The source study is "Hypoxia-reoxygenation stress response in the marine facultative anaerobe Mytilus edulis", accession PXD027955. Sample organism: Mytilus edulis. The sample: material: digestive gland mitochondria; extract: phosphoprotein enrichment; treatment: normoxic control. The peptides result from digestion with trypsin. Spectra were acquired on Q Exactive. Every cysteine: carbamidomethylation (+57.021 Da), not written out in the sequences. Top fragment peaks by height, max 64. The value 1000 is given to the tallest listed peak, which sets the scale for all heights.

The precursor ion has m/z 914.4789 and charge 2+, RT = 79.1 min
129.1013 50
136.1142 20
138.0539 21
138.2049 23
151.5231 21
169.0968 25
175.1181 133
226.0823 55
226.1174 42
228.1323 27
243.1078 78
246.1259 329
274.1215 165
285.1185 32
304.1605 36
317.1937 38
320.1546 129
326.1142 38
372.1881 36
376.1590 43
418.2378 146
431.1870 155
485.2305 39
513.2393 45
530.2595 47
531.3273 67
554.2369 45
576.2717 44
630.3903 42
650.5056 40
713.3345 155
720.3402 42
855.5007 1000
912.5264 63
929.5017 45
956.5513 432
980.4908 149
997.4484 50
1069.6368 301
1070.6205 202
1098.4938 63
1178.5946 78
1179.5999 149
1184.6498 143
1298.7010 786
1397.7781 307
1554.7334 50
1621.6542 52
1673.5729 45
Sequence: TSNQVNDLTPQVITAAR
Match confidence: 0.99
Molecular formula: C76H130N24O28 | Theoretical neutral mass: 1826.9486 Da | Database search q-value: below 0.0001 | Protein match: Vinculin (MEDL_36897, A0A8S3SQS6)
Fragment ions: 175.12 y1+, 226.12 internal PQ, 228.13 internal QV, 243.11 internal NQ, 285.12 b3-H2O+, 317.19 y3+, 418.24 y4+, 431.19 b4+, 513.24 b5-NH3+, 530.26 b5+, 531.33 y5+, 630.39 y6+, 855.50 y8+, 956.55 y9+, 1069.64 y10+, 1184.65 y11+, 1298.70 y12+, 1397.78 y13+